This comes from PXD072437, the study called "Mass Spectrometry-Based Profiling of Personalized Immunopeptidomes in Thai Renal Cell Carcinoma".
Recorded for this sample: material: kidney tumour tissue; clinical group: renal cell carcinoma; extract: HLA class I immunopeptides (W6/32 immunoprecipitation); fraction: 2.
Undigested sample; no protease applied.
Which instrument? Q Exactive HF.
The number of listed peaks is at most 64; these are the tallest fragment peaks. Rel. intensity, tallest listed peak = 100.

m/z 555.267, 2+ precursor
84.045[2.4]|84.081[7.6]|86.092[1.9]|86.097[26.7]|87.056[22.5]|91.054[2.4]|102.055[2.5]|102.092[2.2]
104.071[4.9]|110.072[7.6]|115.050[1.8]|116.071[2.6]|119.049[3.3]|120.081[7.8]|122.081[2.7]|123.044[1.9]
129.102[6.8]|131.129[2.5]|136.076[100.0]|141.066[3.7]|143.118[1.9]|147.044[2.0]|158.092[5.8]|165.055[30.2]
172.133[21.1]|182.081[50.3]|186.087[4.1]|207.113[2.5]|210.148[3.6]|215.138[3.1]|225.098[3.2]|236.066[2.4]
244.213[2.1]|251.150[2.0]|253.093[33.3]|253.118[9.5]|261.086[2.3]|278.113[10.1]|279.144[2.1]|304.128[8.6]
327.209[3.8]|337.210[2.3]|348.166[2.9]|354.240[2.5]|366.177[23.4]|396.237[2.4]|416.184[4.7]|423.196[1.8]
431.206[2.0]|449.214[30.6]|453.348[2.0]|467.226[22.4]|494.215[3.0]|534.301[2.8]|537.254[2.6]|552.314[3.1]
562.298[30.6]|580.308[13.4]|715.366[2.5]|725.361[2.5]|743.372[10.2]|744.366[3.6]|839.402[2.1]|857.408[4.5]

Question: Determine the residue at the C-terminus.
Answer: Y = tyrosine.

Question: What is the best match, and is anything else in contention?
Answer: DHLTIYNAY, 99%

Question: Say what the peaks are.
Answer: L/I immonium at 86.097, N immonium at 87.056, H immonium at 110.072, Y immonium at 136.076, internal NA-CO at 158.092, y1 at 182.081, internal NA at 186.087, internal LT at 215.138, a2 at 225.098, internal HL at 251.150, b2 at 253.093, y2 at 253.118, internal YN at 278.113, b3-H2O at 348.166, b3 at 366.177, b4-H2O at 449.214, b4 at 467.226, a5 at 552.314, b5-H2O at 562.298, b5 at 580.308, b6-H2O at 725.361, b6 at 743.372, b7-H2O at 839.402, b7 at 857.408